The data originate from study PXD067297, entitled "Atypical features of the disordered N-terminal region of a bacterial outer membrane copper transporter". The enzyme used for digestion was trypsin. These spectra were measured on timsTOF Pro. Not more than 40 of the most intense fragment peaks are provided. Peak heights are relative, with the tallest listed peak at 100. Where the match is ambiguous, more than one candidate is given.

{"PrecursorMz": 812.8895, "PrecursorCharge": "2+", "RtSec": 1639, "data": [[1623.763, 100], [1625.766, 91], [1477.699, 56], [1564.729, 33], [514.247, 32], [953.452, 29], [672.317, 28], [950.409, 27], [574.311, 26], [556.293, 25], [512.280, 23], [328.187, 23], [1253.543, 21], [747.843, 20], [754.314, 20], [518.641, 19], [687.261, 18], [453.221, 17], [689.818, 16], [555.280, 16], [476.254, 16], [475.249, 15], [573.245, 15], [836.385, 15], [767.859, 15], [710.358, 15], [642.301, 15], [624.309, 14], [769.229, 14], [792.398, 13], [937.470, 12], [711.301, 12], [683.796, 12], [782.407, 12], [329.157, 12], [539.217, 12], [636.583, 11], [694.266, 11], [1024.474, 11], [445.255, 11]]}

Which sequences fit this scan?
LVDADSAYDTVKQAE - 0.99

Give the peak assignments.
328.187	b3
475.249	y4
514.247	b5
574.311	y5
672.317	b7
747.843	y14-NH3(2+)
950.409	b9
953.452	y8
1024.474	y9
1477.699	b14

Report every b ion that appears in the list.
b3, b5, b7, b9 and b14.

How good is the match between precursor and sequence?
Taking 812.8887 as the calculated m/z, the error equals +1.0 ppm.

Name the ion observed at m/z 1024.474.
The signal at m/z 1024.474 corresponds to y9, namely the last 9 residues (AYDTVKQAE), charge 1+.